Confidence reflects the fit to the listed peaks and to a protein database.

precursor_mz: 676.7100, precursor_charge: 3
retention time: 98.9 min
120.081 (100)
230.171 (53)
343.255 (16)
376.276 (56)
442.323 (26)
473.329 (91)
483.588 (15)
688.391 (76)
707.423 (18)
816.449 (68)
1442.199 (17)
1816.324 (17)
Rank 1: [+229.1629]-LVMDQISTGFFSPK[+229.1629]
Match probability: 0.99
PTMs: a TMT 6/10/11-plex tag on the N-terminus and a TMT 6/10/11-plex tag on K14
Calculated monoisotopic mass: 2027.1167 Da
Share of listed intensity explained: 91%
Backbone bonds with an ion: 7 of 13
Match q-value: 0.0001
Taxon: Danio rerio
Observed mass: 2027.108 Da
Order not shown by the fragments: M3-D4, I6-F10, F11-S12
Peak labels: 120.081 is immonium F | 230.171 is whole tag | 343.255 is b1 | 376.276 is y1 | 442.323 is b2 | 473.329 is y2 | 688.391 is b4 | 707.423 is y4 | 816.449 is b5

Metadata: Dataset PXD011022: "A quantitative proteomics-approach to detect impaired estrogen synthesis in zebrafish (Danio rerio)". Species of origin: Danio rerio. Conditions of this sample: material: liver; time: 21 days exposure. Digestion enzyme: trypsin. Data were collected on Q Exactive.